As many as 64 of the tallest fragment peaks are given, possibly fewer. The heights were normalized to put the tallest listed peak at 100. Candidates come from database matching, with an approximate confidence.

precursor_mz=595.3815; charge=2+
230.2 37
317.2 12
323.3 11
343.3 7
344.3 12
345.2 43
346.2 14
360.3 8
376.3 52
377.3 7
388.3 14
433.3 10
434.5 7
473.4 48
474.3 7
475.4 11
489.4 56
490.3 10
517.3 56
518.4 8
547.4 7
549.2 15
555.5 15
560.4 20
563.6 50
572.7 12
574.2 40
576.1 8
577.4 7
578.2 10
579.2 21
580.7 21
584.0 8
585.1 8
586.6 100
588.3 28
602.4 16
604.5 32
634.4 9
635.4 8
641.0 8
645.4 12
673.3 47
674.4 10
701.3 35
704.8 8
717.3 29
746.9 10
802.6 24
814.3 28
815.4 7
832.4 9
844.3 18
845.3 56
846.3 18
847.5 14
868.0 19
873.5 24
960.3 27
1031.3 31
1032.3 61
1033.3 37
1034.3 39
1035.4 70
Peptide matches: {"[TMT6plex]-SAEALLK[TMT6plex]": "55%", "[TMT6plex]-SAEAILK[TMT6plex]": "45%"}
The sequence fits with Ile and with Leu.
Observed mass: 1188.748 Da
Fragment matches, taking the likeliest candidate: y1 at 376.3, y2 at 489.4, y3 at 602.4, y4 at 673.3, y5 at 802.6, y6 at 873.5, b1 at 317.2, b2 at 388.3, b3 at 517.3, b4 at 588.3, b5 at 701.3, a2 at 360.3, parent-H2O^2 at 586.6, y1 isotope at 377.3, y2 isotope at 490.3, b3 isotope at 518.4, y4 isotope at 674.4

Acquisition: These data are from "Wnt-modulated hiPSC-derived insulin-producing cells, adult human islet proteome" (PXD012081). The sample derives from Homo sapiens. Conditions of this sample: run type: fraction series; material: hiPSC-derived pancreatic endocrine cells and adult pancreatic islets (mixed in TMT pool); extract: basic pH reversed-phase peptide fraction. Digestion of the proteins employed trypsin. Instrument: Orbitrap Fusion, CID. Fragment tolerance: 0.5 m/z.